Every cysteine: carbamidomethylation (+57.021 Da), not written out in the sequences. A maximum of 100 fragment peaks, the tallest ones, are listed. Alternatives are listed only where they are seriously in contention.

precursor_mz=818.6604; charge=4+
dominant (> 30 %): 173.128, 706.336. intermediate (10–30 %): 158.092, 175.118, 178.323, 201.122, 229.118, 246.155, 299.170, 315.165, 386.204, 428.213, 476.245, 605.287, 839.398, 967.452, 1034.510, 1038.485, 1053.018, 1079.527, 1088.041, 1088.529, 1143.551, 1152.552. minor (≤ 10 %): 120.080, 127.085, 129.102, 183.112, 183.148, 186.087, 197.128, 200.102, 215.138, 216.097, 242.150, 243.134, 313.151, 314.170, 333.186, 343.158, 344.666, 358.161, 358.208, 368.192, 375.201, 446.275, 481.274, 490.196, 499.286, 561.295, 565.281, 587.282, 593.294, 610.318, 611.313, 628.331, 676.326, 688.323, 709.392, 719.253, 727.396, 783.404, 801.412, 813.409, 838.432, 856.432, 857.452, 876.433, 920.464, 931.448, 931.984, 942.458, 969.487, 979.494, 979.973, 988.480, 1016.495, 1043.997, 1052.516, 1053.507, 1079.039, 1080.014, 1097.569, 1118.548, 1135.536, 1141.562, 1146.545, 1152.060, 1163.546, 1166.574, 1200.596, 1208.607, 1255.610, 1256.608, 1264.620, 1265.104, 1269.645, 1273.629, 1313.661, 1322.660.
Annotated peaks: y1 +R at 175.118, y2 +A at 246.155, y3 +E at 375.201, y8 at 876.433, b2 +TV at 201.122, b3 +N at 315.165, b4 +A at 386.204, b5 +L at 499.286, b6 +E at 628.331, y1-NH3 at 158.092, y20-H2O++ at 1135.536, y22-H2O++ at 1256.608, b2-H2O at 183.112, b4-H2O at 368.192, b5-H2O at 481.274, b6-H2O at 610.318, a2 at 173.128, a4 at 358.208, NAL internal at 299.170, ALE internal at 314.170, NALE internal at 428.213
Hits: {"TVNALEIELQAQHSM[+15.9949]RNSLENTLAESEAR at M+1": "60%", "TVNALEIELQAQHSM[+15.9949]RN[+0.9840]SLENTLAESEAR": "15%", "TVNALEIELQAQH[+15.9949]SMRNSLENTLAESEAR at M+1": "5%"}

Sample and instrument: The digestion used trypsin. Instrument = Orbitrap Fusion Lumos.